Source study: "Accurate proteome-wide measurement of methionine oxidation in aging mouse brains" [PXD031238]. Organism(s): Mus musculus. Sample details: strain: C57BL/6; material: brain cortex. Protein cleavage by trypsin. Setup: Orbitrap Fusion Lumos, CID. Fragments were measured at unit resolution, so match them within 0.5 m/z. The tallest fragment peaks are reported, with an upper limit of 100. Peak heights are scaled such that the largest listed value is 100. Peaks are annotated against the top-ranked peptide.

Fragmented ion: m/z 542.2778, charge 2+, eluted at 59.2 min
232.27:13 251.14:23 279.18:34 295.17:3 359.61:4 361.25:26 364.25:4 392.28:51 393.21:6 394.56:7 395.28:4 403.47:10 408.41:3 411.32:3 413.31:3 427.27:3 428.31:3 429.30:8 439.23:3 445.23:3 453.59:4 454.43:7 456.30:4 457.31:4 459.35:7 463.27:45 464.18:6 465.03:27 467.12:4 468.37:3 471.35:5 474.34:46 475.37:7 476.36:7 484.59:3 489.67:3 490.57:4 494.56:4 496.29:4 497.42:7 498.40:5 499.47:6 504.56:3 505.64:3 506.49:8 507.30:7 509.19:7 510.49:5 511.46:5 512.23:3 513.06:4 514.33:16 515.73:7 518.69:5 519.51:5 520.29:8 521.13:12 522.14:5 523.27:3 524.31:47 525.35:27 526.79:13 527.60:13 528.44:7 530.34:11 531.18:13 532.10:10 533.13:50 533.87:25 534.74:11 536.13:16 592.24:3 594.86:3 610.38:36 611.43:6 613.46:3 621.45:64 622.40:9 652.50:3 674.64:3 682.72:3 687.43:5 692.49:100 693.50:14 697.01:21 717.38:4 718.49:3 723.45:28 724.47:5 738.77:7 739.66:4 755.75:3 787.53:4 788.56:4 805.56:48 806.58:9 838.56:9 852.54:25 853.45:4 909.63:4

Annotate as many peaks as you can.
| m/z | ion |
|---|---|
| 232.27 | y2 |
| 251.14 | a2 |
| 279.18 | b2 |
| 361.25 | y3 |
| 364.25 | a3 |
| 392.28 | b3 |
| 393.21 | b3 isotope |
| 403.47 | y7²⁺ |
| 456.30 | y4-H2O |
| 457.31 | y4-NH3 |
| 463.27 | b4 |
| 464.18 | b4 isotope |
| 474.34 | y4 |
| 475.37 | y4 isotope |
| 533.13 | precursor-H2O²⁺ |
| 610.38 | b5 |
| 611.43 | b5 isotope |
| 621.45 | y5 |
| 622.40 | y5 isotope |
| 692.49 | y6 |
| 693.50 | y6 isotope |
| 723.45 | b6 |
| 724.47 | b6 isotope |
| 787.53 | y7-H2O |
| 805.56 | y7 |
| 806.58 | y7 isotope |
| 852.54 | b7 |
| 853.45 | b7 isotope |

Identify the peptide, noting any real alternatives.
DYIAFIEGR
Match probability: 99%
Not ruled out: -

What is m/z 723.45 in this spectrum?
m/z 723.45 is due to b6, that is, the first 6 residues (DYIAFI), charge 1+.